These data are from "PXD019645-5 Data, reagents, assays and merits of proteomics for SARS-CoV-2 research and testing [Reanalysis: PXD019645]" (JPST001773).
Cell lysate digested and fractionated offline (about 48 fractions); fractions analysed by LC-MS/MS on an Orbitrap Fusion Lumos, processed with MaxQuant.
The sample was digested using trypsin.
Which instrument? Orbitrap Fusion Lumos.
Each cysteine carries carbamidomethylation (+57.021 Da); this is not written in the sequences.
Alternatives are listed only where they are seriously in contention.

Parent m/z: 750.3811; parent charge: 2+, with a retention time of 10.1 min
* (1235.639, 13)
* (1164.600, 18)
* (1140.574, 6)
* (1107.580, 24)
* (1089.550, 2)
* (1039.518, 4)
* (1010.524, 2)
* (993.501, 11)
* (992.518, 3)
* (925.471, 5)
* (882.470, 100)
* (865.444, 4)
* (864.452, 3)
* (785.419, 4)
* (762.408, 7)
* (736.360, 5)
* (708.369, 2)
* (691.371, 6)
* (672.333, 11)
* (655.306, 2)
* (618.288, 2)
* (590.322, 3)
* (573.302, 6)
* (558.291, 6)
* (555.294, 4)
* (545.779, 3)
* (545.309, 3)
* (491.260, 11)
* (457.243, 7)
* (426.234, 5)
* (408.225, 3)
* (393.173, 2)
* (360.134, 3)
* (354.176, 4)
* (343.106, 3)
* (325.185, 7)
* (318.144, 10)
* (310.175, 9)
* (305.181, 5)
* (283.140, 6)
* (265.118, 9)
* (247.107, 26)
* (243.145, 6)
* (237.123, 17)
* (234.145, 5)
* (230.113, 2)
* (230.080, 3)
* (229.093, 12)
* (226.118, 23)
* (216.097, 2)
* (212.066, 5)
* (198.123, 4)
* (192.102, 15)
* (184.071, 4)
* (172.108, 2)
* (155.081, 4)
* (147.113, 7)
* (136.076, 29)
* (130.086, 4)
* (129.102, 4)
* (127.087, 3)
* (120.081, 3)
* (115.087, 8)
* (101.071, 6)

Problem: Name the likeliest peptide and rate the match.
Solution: YTAGPQPLNTFYK [secure, 99%]

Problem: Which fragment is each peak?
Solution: 882.470 (y7) | 136.076 (imm(Y)) | 247.107 (b2-H2O) | 1107.580 (y9) | 226.118 (internal PQ) | 1164.600 (y10) | 237.123 (a2) | 1235.639 (y11) | 672.333 (y5) | 993.501 (y8-NH3) | 318.144 (b3-H2O) | 310.175 (y2) | 265.118 (b2) | 325.185 (internal PLN) | 147.113 (y1) | 457.243 (y3) | 558.291 (y4) | 283.140 (internal GPQ) | 573.302 (internal PLNTF) | 101.071 (imm(Q)) | 736.360 (internal PLNTFY) | 426.234 (internal PLNT) | 865.444 (y7-NH3) | 155.081 (internal GP) | 785.419 (y6) | 198.123 (internal PQ-CO) | 354.176 (internal AGPQ) | 130.086 (y1-NH3) | 129.102 (y1-H2O) | 127.087 (internal GP-CO) | 545.779 (y9-NH3²⁺) | 992.518 (y8-H2O) | 120.081 (imm(F)) | 864.452 (y7-H2O) | 1010.524 (y8) | 230.113 (internal TAG) | 216.097 (internal NT) | 655.306 (y5-NH3) | 393.173 (b4) | 618.288 (b6)

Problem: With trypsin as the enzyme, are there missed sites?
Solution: Zero missed sites.

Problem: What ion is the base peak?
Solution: m/z 882.470, ion y7, the last 7 residues (PLNTFYK), charge 1+.

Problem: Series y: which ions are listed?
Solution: y1, y2, y3, y4, y5, y6, y7, y8, y9, y10 and y11.

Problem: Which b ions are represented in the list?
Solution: b2, b4 and b6.